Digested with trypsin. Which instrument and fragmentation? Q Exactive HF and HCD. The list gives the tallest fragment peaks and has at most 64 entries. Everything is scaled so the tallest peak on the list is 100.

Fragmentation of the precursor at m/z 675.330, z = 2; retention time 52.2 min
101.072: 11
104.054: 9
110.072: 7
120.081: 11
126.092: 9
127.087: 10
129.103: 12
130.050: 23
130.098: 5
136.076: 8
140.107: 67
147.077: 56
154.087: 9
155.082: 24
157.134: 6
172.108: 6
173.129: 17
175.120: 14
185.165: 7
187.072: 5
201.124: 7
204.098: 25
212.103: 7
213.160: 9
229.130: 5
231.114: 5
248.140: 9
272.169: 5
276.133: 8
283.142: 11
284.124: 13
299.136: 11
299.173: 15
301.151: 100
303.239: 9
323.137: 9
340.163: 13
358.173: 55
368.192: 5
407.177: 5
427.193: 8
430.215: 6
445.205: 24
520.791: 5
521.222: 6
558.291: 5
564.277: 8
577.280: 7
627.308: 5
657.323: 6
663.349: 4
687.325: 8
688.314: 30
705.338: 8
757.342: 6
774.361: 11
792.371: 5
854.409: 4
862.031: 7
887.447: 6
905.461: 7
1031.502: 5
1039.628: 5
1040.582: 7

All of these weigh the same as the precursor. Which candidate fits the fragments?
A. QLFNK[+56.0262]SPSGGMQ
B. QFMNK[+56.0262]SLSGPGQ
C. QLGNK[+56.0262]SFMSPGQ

B - QFMNK[+56.0262]SLSGPGQ.

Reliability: probable
Interpreted peaks:
m/z 101.072: a1
m/z 104.054: imm M
m/z 120.081: imm F
m/z 127.087: int GP-CO
m/z 130.050: y1-NH3
m/z 147.077: y1
m/z 155.082: int GP
m/z 173.129: int SL-CO
m/z 187.072: y2-NH3
m/z 201.124: int SL
m/z 204.098: y2
m/z 212.103: int GPG
m/z 248.140: a2
m/z 276.133: b2
m/z 283.142: y3-H2O
m/z 284.124: y3-NH3
m/z 299.136: int SGPG
m/z 299.173: int NK[+56.0262]
m/z 301.151: y3
m/z 340.163: y4-H2O
m/z 358.173: y4
m/z 407.177: b3
m/z 427.193: y5-H2O
m/z 430.215: int MNK[+56.0262]
m/z 445.205: y5
m/z 521.222: b4
m/z 558.291: y6
m/z 577.280: int FMNK[+56.0262]
m/z 627.308: y7-H2O
m/z 687.325: b5-H2O
m/z 688.314: b5-NH3
m/z 705.338: b5
m/z 774.361: b6-H2O
m/z 792.371: b6
m/z 887.447: b7-H2O
m/z 905.461: b7
m/z 1031.502: b9-H2O